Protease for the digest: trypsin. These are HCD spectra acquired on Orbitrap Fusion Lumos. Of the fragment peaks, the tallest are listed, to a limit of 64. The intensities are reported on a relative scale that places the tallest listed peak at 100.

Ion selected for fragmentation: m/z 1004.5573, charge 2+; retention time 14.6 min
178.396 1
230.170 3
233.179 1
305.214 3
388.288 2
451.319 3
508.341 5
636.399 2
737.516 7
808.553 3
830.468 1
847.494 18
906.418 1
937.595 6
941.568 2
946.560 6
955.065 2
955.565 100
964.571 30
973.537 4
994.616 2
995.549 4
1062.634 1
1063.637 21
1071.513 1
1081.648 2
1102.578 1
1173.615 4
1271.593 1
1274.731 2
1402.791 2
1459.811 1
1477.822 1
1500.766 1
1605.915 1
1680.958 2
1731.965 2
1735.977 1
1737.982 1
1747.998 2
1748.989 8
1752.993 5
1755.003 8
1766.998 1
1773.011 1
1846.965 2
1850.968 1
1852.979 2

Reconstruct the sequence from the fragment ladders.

The 2+ precursor ion, m/z 1004.5573, has neutral mass 2007.100 Da.

y ladder from the C-terminus, baseline water + proton = 19.018:
y1 451.319: +432.301 = K(+304.21)
y2 508.341: +57.022 = G
y3 636.399: +128.058 = Q
y5 847.494: +211.095 = maybe N + P; order not shown
y ion 1071.513: +224.019 = an unread stretch
y ion 1271.593: +200.080 = maybe A + E; order not shown
Interval from the last y ion to the full peptide (MH+): 736.51 = K(+304.21) with the terminal +304.21

b series | from N-terminus | start H+ (1.007):
b1 737.516: +736.509 = K(+304.21) with the terminal +304.21
b2 808.553: +71.037 = A
b3 937.595: +129.042 = E
b4 994.616: +57.021 = G
b ion 1500.766: +506.150 = an unread stretch
Gap between the last b ion and the whole peptide (MH+, less water): 489.33 = maybe G + K(+304.21); order not shown

Across the two ladders, b 994.616 to the complement of y 847.494: 167.00 = S(+79.97)

The steps fix [TMTpro]-K[TMTpro]AEGS[Phospho][gap 211.095]QGK[TMTpro], where a mass stands for residues that they leave open.

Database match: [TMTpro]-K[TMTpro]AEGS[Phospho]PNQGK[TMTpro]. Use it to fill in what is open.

211.095: PN, 211.096 by calculation
Its calculated mass is 2007.097 Da, and the precursor gives 2007.100.

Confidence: very high, 99%
Ion assignments: 451.319 y1+; 508.341 y2+; 636.399 y3+; 847.494 y5+; 1071.513 y7+; 1271.593 y9+; 737.516 b1+; 808.553 b2+; 937.595 b3+; 994.616 b4+; 1500.766 b8+; 830.468 y5-NH3+; 973.537 y7-H3PO4+; 1102.578 y8-H3PO4+; 1173.615 y9-H3PO4+; 1063.637 b5-H3PO4+; 1274.731 b7-H3PO4+; 1402.791 b8-H3PO4+; 1459.811 b9-H3PO4+; 955.565 p-H3PO4++; 995.549 p-H2O++; 305.214 intact tag